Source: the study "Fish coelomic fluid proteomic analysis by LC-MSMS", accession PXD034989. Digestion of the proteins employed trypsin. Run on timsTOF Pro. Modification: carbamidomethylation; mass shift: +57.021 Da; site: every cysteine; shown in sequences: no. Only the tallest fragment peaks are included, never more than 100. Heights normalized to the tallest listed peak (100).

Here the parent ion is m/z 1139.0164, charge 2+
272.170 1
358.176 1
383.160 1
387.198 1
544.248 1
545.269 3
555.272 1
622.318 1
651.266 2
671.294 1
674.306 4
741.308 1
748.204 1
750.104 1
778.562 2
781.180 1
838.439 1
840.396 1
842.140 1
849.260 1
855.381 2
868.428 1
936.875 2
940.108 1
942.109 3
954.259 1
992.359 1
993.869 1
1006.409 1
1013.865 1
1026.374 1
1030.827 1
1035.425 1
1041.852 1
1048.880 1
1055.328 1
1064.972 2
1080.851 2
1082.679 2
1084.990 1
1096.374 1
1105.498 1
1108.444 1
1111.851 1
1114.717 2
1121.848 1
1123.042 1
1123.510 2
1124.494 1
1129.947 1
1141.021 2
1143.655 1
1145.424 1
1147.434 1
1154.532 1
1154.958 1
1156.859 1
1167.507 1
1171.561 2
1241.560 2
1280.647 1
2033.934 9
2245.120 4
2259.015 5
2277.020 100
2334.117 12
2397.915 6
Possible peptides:
- NELGEGPASEAVSFNTESADPR | strong
Calculated monoisotopic mass: 2276.0193 Da
Matched intensity: 57%
Bond coverage: 8 of 21
Measured neutral mass: 2276.018 Da
Ion assignments:
ion	m/z
y2	272.17
y3	387.20
y5	545.27
y6	674.31
b9	855.38
y10-H2O	1105.50
y10	1123.51
b12	1154.53
b13	1241.56
y20	2033.93
parent	2277.02